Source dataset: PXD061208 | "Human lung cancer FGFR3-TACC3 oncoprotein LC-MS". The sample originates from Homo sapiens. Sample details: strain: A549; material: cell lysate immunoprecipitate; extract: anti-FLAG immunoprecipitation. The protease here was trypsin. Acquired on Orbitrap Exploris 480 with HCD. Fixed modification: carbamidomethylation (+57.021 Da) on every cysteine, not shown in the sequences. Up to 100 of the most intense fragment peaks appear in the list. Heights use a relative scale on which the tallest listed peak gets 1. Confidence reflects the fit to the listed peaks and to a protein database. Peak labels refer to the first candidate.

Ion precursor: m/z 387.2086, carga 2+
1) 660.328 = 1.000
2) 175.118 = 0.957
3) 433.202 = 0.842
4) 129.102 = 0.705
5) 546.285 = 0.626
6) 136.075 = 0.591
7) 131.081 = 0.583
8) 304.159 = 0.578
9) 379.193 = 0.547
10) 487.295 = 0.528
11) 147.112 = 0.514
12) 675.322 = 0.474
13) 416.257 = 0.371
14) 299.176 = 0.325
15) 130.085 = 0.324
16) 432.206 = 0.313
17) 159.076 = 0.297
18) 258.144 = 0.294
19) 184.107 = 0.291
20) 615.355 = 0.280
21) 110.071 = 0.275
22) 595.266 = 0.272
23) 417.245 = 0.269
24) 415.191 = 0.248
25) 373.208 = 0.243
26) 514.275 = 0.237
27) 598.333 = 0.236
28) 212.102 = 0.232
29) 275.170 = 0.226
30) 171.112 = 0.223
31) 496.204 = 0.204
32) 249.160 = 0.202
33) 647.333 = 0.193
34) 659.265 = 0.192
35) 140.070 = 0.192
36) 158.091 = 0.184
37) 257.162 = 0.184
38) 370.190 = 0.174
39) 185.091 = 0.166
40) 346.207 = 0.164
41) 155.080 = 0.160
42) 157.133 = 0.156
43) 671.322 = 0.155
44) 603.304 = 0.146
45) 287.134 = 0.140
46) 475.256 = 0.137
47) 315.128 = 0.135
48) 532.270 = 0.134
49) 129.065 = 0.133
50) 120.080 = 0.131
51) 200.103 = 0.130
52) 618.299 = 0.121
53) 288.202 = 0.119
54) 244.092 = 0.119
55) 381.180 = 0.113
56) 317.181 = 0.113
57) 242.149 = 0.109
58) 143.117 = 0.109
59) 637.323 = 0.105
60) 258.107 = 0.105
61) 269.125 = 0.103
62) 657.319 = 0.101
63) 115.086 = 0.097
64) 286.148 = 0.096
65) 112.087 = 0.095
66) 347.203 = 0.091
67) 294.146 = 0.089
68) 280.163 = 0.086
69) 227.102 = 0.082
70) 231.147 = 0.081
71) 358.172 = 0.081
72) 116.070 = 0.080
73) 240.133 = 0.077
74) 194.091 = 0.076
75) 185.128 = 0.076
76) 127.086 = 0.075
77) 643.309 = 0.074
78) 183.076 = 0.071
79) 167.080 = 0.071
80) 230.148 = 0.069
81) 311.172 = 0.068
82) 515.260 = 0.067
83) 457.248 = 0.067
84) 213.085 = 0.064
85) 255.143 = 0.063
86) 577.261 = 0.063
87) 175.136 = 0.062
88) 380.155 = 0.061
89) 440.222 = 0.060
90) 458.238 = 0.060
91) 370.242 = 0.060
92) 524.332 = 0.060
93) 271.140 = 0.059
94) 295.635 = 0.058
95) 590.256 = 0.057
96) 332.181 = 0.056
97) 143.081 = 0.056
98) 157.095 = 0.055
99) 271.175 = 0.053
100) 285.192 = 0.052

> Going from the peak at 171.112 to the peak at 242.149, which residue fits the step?
The interval measures 71.037 and matches alanine (A), residue mass 71.037.

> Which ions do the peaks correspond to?
129.102 is y1-18; 130.085 is y1-17; 143.117 is a2; 147.112 is y1; 171.112 is b2; 242.149 is b3; 258.144 is y2-17; 275.170 is y2; 346.207 is y3; 417.245 is y4; 532.270 is y5; 603.304 is y6; 660.328 is y7

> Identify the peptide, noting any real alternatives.
IGADAAQK - very strong

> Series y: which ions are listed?
y1, y2, y3, y4, y5, y6 and y7.

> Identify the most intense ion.
That peak, m/z 660.328, is y7: the last 7 residues (GADAAQK), charge 1+.

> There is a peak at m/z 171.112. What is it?
For m/z 171.112, the assignment is b2: the first 2 residues (IG), charge 1+.

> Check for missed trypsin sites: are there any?
No missed cleavages.